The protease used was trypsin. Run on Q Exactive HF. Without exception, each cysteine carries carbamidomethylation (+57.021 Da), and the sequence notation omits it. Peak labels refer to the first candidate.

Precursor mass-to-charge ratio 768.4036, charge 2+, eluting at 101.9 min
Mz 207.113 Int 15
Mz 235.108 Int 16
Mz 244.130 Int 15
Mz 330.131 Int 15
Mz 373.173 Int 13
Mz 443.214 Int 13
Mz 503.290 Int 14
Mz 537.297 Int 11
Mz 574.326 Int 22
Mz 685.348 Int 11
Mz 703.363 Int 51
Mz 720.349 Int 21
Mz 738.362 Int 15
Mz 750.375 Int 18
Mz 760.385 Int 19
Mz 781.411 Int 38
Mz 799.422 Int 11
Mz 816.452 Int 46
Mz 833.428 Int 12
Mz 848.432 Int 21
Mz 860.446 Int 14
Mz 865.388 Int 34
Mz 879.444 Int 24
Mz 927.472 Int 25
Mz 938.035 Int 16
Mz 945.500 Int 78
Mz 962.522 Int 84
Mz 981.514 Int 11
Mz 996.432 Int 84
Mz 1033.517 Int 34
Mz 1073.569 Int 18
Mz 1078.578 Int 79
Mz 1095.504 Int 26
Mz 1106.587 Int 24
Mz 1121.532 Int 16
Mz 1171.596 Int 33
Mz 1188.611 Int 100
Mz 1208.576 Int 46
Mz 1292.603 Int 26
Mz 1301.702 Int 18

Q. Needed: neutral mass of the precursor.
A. 1534.793 Da = 2 × (m/z − 1.00728).

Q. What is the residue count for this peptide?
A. 13 amino acid residues.

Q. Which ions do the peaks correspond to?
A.
503.290,y4
574.326,y5
703.363,y6
816.452,y7
945.500,y8
1073.569,y9
537.297,y9++
1188.611,y10
1301.702,y11
235.108,b2
720.349,b6
833.428,b7
1033.517,b9
244.130,y2-H2O
373.173,y3-NH3
685.348,y6-H2O
799.422,y7-NH3
927.472,y8-H2O
1171.596,y10-NH3
207.113,a2
443.214,internal-EIEA

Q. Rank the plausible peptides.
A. AYIDKEIEALQDK, 0.99

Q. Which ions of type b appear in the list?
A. b2, b6, b7 and b9.

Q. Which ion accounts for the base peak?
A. The ion at m/z 1188.611 is y10, corresponding to the last 10 residues (DKEIEALQDK), charge 1+.